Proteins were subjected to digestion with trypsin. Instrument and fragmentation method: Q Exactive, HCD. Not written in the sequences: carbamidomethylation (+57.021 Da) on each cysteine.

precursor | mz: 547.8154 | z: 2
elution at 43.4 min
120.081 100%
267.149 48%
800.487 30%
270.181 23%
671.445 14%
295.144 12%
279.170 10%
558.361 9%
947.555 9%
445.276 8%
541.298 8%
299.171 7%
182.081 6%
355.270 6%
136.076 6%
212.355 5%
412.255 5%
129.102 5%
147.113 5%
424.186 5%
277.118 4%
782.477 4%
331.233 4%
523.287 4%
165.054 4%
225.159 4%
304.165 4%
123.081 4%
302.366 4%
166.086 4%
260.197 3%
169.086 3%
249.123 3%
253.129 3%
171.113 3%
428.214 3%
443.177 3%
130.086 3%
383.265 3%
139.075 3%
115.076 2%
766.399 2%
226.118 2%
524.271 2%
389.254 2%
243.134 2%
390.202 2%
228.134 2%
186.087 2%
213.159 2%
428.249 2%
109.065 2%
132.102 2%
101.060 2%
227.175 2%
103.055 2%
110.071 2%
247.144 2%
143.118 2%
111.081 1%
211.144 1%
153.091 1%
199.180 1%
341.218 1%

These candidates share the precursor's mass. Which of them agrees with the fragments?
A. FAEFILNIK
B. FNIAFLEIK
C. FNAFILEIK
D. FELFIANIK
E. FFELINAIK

(E)
Number of matched b and y ions: 3 for A, 3 for B, 3 for C, 7 for D and 10 for E.

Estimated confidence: 99%
Peak annotations: {"120.08": "imm F", "129.10": "y1-H2O", "130.09": "y1-NH3", "147.11": "y1", "186.09": "internal NA", "199.18": "internal LI-CO", "227.18": "internal LI", "228.13": "internal IN", "243.13": "internal EL", "249.12": "internal FE-CO", "260.20": "y2", "267.15": "a2", "277.12": "internal FE", "295.14": "b2", "299.17": "internal INA", "331.23": "y3", "341.22": "internal LIN", "390.20": "internal FEL", "412.26": "internal LINA", "424.19": "b3", "428.25": "y4-NH3", "445.28": "y4", "558.36": "y5", "671.45": "y6", "782.48": "y7-H2O", "800.49": "y7", "947.56": "y8"}